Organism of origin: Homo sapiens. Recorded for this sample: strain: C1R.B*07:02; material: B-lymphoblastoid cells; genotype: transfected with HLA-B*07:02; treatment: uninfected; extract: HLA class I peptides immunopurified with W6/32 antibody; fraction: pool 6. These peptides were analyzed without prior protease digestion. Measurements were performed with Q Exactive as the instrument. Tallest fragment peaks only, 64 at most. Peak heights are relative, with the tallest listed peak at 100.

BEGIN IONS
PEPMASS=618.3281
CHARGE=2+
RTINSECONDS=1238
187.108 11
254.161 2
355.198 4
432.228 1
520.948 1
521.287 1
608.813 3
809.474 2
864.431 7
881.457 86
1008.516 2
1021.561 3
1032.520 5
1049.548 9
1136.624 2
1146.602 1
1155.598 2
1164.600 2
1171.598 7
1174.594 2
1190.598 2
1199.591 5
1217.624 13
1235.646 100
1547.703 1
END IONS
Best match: RPREVQDPAPA, fairly confident, 90%
Chemical formula: C52H86N18O17 | Calculated monoisotopic mass: 1234.6418 Da | Mass error: -0.2 ppm | Backbone bonds with an ion: 4 of 10 | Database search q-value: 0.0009 | From protein: Large ribosomal subunit protein mL43 (MRPL43, Q8N983) | Protein positions: 144-154
Fragment matches: y2+ at 187.108 | b2+ at 254.161 | y4+ at 355.198 | b7-H2O++ at 432.228 | b7-NH3+ at 864.431 | b7+ at 881.457 | b9-NH3+ at 1032.520 | b9+ at 1049.548 | b10+ at 1146.602 | precursor+ at 1235.646